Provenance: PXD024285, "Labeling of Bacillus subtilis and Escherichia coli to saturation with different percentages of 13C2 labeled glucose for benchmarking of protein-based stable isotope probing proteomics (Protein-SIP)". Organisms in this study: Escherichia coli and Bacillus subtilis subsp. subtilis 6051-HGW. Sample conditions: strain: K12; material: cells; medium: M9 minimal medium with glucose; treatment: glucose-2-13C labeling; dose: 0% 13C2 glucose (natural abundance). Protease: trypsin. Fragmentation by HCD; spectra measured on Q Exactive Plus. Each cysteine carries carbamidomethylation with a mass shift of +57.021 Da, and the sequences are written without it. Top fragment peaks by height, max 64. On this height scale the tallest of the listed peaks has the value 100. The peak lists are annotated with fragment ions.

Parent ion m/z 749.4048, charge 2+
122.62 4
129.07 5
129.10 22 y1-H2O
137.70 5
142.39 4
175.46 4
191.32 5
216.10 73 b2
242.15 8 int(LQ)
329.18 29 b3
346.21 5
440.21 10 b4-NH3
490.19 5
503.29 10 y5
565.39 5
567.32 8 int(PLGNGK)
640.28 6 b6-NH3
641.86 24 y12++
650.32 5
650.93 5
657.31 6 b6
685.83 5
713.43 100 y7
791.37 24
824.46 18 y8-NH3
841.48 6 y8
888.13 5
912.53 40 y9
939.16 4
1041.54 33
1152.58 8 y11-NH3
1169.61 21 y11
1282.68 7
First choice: TNLQEAQPLGNGKK
Confidence: probable
Other candidates: n/a
Molecular formula: C63H108N20O22
Calculated mass: 1496.7947 Da
Precursor error: +0.2 ppm
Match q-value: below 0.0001
Protein match: Outer membrane porin F (ompF, P02931)
Species: Escherichia coli
Measured neutral mass: 1496.795 Da